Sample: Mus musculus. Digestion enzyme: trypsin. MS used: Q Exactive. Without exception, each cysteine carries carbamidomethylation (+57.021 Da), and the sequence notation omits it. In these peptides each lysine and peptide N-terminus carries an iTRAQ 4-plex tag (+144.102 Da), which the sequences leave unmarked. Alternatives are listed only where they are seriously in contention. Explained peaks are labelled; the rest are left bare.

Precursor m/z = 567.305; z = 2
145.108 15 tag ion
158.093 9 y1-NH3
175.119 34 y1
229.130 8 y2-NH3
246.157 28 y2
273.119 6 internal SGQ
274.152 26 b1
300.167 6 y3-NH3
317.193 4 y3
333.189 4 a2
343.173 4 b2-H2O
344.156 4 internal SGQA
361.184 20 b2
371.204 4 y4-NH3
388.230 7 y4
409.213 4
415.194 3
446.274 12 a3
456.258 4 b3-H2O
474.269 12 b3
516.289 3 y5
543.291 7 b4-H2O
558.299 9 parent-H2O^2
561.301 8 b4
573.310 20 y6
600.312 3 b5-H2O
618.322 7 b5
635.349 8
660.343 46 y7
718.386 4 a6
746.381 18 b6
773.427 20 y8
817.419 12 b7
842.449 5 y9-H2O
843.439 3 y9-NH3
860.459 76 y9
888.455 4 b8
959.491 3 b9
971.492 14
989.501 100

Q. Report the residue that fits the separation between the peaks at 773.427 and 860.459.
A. Difference 87.032, in line with serine (S) (residue mass 87.032).

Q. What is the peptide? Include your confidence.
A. ESLSGQAAAR
Estimated confidence: confident
Runners-up: none found

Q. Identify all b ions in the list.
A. b1, b2, b3, b4, b5, b6, b7, b8 and b9.

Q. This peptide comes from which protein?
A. Cytochrome b-c1 complex subunit Rieske, mitochondrial (Uqcrfs1, Q9CR68), residues 53 to 62.

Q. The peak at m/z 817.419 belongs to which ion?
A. The ion b7 accounts for m/z 817.419: the first 7 residues (ESLSGQA), charge 1+.